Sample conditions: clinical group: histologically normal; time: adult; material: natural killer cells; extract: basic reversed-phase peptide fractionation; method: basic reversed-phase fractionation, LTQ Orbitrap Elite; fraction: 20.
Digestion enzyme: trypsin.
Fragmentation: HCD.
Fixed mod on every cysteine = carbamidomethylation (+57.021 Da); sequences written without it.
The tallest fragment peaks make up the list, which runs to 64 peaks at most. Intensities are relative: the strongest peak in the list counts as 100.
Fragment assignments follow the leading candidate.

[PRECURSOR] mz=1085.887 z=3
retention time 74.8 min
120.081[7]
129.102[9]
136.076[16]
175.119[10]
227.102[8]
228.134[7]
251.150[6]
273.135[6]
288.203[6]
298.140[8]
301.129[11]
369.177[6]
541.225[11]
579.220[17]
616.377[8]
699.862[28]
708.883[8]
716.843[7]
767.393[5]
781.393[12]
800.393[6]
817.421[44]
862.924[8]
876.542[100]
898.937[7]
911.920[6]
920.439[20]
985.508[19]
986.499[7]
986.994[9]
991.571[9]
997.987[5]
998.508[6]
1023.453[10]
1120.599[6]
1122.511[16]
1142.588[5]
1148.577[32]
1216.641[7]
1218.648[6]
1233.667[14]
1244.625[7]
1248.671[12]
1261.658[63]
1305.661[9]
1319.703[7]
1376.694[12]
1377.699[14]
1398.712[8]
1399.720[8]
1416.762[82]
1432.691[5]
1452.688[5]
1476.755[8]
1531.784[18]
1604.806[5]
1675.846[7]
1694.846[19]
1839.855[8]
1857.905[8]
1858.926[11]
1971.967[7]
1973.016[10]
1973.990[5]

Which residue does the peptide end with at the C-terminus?
Arginine (R).

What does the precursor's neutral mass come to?
The m/z less the proton mass (1.00728), all multiplied by 3, is 3254.639 Da.

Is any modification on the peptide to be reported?
Yes. Mods: carbamylation on the N-terminus.

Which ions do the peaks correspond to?
175.119 → y1
288.203 → y2
876.542 → y8
991.571 → y9
1120.599 → y10
1248.671 → y12
1319.703 → y13
1416.762 → y14
708.883 → y14^2+
1531.784 → y15
1694.846 → y16
1857.905 → y17
997.987 → y18^2+
817.421 → b6
985.508 → b8
1148.577 → b9
1261.658 → b10
1398.712 → b11
699.862 → b11^2+
781.393 → b12^2+
862.924 → b13^2+
1839.855 → b14
920.439 → b14^2+
1399.720 → y14-NH3
800.393 → b6-NH3
1244.625 → b10-NH3
911.920 → b14-NH3^2+
1233.667 → a10
251.150 → internal-LH
273.135 → internal-HY-CO
301.129 → internal-HY
541.225 → internal-PAGAED
579.220 → internal-HYYD
120.081 → Imm-F
136.076 → Imm-Y

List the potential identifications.
[Carbamyl]-FILREDPAYLHYYDPAGAEDPLGAIHLR
How sure: highly likely, 90%
Not ruled out: none in contention

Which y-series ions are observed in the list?
y1, y2, y8, y9, y10, y12, y13, y14, y15, y16, y17 and y18.

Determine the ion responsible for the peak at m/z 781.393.
At m/z 781.393: b12^2+, corresponding to the first 12 residues (FILREDPAYLHY), charge 2+.

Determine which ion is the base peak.
Identity of m/z 876.542: y8 - the last 8 residues (PLGAIHLR), charge 1+.